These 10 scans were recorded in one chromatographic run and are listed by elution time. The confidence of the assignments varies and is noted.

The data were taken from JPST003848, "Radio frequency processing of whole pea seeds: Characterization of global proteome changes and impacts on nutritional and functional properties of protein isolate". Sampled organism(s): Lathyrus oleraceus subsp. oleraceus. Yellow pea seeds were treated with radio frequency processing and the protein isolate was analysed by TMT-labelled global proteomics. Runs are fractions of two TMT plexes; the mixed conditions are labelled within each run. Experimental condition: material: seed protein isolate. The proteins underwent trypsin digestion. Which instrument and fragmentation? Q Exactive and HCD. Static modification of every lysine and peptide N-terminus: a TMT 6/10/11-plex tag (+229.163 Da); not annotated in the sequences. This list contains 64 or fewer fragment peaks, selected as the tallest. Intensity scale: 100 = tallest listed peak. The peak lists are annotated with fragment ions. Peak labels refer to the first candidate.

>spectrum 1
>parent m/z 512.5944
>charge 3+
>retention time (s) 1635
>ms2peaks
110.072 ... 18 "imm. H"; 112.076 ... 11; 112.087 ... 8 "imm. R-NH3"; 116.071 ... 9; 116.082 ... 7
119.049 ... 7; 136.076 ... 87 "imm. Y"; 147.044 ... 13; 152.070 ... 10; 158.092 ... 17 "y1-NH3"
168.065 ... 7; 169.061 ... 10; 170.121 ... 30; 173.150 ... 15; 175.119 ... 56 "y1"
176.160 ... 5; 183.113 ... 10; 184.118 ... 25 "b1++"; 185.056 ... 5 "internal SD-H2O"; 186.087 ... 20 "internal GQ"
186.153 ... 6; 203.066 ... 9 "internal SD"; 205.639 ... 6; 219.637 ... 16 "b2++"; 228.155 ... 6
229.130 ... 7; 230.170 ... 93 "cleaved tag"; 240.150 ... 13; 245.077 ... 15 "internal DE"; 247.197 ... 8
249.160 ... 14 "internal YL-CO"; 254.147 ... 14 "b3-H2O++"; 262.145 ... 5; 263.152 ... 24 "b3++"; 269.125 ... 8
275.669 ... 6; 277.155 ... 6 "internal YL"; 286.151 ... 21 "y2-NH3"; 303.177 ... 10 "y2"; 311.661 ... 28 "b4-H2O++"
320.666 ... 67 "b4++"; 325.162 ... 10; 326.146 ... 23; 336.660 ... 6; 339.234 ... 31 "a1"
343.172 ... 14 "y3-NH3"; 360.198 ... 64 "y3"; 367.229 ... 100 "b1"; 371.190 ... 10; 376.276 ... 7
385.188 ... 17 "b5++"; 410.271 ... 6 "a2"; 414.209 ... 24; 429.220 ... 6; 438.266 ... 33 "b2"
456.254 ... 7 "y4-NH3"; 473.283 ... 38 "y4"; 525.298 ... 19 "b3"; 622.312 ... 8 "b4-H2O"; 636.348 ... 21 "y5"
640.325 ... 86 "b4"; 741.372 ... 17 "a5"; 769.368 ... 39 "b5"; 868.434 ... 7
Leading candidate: HASDEQYLGQR via the M+3 peak
Conf.: probable, 90%
Residues whose order the peaks leave open: none

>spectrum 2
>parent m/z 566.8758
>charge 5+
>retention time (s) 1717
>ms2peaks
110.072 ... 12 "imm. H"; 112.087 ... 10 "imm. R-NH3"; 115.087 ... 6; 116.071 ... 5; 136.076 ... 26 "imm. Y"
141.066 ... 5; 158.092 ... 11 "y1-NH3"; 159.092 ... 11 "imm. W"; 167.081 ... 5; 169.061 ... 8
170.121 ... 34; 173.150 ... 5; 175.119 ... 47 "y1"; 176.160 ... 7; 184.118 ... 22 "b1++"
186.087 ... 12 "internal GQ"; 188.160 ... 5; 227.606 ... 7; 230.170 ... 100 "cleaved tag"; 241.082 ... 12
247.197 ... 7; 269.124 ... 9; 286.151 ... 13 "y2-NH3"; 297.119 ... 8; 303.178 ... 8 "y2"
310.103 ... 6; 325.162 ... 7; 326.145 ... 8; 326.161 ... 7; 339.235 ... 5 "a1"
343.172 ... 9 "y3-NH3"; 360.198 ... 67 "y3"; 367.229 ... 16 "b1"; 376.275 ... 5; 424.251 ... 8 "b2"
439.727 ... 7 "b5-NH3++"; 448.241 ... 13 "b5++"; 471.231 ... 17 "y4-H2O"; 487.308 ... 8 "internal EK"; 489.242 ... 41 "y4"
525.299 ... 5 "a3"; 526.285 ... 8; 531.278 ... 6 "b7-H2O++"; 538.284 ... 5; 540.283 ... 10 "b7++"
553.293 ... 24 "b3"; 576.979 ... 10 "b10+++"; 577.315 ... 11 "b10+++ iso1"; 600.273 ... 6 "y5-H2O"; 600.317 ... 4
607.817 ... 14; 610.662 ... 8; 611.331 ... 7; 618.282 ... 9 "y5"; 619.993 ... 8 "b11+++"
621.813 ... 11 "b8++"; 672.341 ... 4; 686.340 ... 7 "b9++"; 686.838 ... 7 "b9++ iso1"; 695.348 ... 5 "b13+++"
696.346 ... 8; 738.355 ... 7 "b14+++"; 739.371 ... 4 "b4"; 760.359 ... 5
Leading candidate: HGEWRPSYEKEED(-h2o)EEEGQR
Conf.: outside chance, 35%
Next best: HGEWRPSYEKEEDE(-h2o)EEGQR (outside chance, 15%); HGEWRPSYEKE(-h2o)EDEEEGQR (outside chance, 15%); HGEWRPSYEKEE(-h2o)DEEEGQR (outside chance, 15%); something else (outside chance, 20%)
These differ only in where the modification sits.

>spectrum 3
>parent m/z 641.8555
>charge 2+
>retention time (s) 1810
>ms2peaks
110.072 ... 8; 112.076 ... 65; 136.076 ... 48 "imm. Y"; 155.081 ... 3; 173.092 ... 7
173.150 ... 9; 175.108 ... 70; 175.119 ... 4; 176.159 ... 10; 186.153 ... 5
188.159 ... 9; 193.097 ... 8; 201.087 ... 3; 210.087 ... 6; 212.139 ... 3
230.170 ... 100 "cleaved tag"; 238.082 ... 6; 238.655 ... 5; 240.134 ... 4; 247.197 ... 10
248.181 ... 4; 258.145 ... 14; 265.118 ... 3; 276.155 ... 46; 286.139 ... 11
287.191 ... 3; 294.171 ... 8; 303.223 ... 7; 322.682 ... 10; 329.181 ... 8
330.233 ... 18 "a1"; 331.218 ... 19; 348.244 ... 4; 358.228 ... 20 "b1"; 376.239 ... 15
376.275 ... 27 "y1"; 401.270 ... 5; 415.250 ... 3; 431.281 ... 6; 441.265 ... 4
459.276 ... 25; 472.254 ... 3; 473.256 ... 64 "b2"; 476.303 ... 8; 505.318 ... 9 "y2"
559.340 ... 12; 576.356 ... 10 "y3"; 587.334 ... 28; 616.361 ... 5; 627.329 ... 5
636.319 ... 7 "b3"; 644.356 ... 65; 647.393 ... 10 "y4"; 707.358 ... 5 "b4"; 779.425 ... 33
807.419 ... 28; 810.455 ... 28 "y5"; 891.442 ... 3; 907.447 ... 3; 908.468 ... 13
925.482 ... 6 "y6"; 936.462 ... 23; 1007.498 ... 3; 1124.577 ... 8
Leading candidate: QN(deam)YAAEK
Conf.: secure, 99%
Protein: Late embryogenesis abundant protein ECP63-like domain-containing protein (KIW84_031478, A0A9D4XRX4)
Species: Pisum sativum
Residues whose order the peaks leave open: none

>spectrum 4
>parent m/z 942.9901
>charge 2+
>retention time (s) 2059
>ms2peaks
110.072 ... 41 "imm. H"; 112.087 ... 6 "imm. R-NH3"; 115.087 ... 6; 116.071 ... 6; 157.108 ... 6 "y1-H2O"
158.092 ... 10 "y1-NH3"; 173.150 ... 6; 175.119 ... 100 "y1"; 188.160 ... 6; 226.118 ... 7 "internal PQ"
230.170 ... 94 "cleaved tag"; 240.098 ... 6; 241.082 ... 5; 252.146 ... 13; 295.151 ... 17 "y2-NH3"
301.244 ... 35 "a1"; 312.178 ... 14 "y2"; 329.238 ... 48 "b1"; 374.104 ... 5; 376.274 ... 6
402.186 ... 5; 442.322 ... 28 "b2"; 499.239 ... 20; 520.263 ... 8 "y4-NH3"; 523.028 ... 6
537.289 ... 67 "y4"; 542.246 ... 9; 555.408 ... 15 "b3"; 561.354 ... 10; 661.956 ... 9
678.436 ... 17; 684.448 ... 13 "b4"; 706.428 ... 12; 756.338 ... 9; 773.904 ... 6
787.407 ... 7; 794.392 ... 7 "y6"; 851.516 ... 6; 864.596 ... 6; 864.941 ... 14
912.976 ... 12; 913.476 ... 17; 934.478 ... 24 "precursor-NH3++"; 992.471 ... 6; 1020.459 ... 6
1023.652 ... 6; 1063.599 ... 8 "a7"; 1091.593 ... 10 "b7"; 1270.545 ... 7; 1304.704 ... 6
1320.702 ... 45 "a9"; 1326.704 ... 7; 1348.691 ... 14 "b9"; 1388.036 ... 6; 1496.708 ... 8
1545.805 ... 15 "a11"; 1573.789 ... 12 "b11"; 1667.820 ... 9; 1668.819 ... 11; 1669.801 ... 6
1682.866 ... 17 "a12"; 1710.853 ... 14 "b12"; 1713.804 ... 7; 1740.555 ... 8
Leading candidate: VLLEQQEQEPQHR with a sodium ion in place of a proton (+21.982 Da); the site is not settled
Conf.: probable, 90%

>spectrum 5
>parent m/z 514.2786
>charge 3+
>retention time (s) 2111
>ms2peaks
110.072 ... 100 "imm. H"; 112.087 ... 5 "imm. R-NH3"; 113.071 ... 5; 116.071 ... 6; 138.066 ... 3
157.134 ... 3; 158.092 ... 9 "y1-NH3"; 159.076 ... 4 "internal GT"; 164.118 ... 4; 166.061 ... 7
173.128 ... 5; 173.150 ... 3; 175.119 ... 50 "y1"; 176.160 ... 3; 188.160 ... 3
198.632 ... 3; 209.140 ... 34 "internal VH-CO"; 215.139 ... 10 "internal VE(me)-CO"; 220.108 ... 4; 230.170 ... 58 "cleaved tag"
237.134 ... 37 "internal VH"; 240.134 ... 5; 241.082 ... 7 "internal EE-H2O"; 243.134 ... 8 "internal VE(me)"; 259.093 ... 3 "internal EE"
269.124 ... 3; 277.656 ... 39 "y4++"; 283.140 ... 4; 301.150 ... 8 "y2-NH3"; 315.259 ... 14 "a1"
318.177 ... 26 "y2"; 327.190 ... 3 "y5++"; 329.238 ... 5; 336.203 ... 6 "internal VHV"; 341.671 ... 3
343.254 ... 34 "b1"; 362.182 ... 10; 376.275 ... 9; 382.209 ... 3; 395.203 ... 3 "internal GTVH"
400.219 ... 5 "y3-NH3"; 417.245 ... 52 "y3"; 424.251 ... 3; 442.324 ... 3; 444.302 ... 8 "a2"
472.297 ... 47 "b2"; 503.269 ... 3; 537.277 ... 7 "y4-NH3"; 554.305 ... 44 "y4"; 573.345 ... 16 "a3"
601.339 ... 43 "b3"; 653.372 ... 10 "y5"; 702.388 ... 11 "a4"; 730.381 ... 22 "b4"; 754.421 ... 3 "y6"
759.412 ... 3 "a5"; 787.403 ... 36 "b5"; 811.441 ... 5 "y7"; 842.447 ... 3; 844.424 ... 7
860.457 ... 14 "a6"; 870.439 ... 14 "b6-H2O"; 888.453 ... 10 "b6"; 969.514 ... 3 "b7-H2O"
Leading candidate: LEEEGTVHVE(me)R
Conf.: probable, 90%
Protein: Late embryogenesis abundant protein ECP63-like domain-containing protein (KIW84_031478, A0A9D4XRX4)
Species: Pisum sativum
Residues whose order the peaks leave open: none

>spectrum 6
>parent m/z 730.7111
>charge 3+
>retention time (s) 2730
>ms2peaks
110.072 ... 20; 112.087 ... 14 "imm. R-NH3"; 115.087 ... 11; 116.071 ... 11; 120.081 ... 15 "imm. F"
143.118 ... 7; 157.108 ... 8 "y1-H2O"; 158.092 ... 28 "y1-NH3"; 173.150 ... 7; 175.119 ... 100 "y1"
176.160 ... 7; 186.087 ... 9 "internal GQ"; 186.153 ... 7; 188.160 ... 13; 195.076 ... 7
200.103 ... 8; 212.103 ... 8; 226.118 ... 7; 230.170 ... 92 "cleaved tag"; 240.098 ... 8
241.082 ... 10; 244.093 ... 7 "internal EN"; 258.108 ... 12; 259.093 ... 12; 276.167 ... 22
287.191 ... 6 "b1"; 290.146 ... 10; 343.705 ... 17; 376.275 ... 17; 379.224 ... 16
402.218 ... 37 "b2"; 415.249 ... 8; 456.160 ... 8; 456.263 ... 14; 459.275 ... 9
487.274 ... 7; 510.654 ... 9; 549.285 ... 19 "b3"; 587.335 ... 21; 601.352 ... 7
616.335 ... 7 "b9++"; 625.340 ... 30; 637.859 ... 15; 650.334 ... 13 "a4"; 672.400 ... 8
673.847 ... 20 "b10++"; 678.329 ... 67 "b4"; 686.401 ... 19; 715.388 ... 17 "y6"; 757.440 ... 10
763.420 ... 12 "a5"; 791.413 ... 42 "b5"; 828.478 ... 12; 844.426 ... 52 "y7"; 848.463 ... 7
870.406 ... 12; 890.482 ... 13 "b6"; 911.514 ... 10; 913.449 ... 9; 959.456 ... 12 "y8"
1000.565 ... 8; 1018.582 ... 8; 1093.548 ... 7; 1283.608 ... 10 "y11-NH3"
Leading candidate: GDFELVGQRN(deam)ENQQGLR
Conf.: secure, 99%
Residues whose order the peaks leave open: G7-R9, N12-L16

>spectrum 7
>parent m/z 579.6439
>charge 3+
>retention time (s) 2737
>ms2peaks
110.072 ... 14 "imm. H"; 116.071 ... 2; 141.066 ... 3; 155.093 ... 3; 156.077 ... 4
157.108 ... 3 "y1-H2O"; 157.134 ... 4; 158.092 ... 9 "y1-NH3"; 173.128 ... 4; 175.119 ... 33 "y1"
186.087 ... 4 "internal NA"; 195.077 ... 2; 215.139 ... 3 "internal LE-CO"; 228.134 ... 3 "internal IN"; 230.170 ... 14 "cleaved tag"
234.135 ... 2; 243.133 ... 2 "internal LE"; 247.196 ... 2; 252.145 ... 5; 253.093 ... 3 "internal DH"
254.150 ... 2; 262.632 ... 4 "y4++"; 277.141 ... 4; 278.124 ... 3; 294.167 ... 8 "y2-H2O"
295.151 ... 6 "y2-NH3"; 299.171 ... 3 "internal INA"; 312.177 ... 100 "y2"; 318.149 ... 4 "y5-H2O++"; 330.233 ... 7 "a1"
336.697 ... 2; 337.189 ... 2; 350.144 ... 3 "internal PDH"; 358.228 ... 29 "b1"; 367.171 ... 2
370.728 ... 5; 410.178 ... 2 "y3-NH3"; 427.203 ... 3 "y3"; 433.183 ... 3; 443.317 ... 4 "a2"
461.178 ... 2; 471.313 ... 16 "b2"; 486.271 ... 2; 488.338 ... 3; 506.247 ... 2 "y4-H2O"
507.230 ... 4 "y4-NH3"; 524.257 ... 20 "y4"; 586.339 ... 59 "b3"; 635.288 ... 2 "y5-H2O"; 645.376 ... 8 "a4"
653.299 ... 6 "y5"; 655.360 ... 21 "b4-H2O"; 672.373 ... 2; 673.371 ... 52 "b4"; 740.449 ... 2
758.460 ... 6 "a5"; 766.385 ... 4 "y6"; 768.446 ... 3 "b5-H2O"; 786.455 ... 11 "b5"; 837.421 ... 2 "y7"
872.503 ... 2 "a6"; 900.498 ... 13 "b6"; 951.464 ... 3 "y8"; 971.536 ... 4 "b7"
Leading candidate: QLDSINALEPDHR
Conf.: secure, 99%
Residues whose order the peaks leave open: none

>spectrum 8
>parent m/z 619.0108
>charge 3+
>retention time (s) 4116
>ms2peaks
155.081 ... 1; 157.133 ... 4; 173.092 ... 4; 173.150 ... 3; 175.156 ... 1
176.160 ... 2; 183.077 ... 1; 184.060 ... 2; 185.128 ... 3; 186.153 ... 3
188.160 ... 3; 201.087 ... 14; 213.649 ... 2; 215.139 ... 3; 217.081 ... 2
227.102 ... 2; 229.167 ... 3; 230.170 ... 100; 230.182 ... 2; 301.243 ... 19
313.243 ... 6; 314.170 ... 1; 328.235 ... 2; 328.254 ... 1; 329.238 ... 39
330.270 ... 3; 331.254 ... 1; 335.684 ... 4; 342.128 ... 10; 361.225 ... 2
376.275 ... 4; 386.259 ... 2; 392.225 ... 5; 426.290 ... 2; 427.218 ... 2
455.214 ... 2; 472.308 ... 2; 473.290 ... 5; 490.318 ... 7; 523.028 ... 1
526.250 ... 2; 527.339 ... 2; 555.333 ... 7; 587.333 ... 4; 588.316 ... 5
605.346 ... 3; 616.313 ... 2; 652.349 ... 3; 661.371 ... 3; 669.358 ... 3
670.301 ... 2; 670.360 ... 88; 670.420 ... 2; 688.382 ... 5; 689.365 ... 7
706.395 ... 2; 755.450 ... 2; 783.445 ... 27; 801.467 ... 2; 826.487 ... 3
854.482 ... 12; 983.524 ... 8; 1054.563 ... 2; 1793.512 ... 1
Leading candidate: unknown

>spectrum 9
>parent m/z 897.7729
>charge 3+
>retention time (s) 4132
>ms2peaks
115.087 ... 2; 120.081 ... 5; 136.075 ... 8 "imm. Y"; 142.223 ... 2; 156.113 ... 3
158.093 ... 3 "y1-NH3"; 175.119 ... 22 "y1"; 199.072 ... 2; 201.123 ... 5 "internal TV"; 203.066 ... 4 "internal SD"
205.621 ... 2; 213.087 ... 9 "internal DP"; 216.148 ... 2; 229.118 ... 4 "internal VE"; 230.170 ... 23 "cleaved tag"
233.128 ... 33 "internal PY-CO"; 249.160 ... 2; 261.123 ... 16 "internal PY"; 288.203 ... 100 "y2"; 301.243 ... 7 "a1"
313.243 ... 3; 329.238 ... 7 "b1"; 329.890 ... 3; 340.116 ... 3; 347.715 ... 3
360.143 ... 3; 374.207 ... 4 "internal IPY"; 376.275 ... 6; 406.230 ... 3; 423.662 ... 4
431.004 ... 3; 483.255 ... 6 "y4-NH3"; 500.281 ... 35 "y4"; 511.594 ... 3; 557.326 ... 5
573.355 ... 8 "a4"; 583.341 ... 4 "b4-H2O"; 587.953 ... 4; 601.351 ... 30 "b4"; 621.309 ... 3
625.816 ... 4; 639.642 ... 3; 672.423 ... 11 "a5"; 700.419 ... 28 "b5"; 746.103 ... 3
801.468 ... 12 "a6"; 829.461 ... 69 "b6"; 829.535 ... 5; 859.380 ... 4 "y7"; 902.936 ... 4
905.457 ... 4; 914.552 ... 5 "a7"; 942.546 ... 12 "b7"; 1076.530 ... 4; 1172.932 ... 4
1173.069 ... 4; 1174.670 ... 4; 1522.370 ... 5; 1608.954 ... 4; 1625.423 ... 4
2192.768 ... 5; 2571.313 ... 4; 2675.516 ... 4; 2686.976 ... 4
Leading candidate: VNGTVEIPYISDENADEDPDIR via the M+1 peak
Conf.: probable, 90%
Protein: Activator of Hsp90 ATPase AHSA1-like N-terminal domain-containing protein (KIW84_032320, A0A9D4XU02)
Species: Pisum sativum
Residues whose order the peaks leave open: N2-T4, P8-A15, D16-D18, P19-D20

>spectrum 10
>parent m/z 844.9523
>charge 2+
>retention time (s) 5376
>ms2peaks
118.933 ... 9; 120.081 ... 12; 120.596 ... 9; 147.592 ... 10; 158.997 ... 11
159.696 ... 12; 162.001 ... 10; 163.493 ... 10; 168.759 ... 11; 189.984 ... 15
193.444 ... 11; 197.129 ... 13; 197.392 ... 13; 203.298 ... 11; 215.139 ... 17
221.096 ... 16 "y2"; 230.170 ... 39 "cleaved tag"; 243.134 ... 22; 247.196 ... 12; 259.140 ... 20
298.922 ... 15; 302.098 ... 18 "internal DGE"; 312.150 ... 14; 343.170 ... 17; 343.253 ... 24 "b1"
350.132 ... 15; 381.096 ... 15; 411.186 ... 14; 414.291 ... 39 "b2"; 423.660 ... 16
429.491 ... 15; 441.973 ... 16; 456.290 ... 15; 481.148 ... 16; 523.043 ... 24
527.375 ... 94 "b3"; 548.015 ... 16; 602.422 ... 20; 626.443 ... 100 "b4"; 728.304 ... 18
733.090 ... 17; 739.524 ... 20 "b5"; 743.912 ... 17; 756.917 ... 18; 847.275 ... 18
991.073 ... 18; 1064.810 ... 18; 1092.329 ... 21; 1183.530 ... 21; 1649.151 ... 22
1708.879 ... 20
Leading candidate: IALVIDGEGELEMA
Conf.: secure, 99%
Protein: p54 protein (p54, O49927)
Species: Pisum sativum
Residues whose order the peaks leave open: D6-E12, M13-A14